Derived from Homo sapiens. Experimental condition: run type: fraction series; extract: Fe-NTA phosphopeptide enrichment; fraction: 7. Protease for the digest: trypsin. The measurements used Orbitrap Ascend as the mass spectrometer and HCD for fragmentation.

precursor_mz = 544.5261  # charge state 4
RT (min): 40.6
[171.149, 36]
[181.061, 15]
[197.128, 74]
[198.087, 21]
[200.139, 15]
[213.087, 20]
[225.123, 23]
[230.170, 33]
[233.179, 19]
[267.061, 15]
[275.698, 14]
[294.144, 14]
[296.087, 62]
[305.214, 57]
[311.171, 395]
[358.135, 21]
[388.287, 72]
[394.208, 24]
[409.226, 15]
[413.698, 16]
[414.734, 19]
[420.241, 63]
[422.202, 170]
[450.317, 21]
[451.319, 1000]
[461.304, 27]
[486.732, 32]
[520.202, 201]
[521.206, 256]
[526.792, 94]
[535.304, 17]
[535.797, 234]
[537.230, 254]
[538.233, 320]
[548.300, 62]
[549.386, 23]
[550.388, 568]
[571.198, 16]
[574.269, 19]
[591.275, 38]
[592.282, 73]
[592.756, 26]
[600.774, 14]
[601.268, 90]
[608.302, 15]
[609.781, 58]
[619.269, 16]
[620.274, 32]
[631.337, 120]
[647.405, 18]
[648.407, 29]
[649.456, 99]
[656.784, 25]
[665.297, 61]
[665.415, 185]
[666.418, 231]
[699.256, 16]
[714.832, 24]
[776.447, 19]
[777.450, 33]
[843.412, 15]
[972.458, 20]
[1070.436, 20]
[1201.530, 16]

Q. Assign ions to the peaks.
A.
| m/z | ion |
|---|---|
| 451.319 | y1 +K[+304.2071] |
| 550.388 | y2 +V |
| 275.698 | y2 2+ |
| 649.456 | y3 +V |
| 420.241 | b1 +[+304.2071]-D |
| 548.300 | b2 +Q |
| 1070.436 | b6 |
| 631.337 | b3-H3PO4 |
| 843.412 | b5-H3PO4 |
| 972.458 | b6-H3PO4 |
| 1201.530 | b8-H3PO4 |
| 358.135 | internal NDQ |
| 571.198 | internal PDEND |
| 699.256 | internal PDENDQ |
| 305.214 | cleaved tag |

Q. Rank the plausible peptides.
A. {"[+304.2071]-DQT[+79.9663]PDENDQVVVK[+304.2071]": 0.99}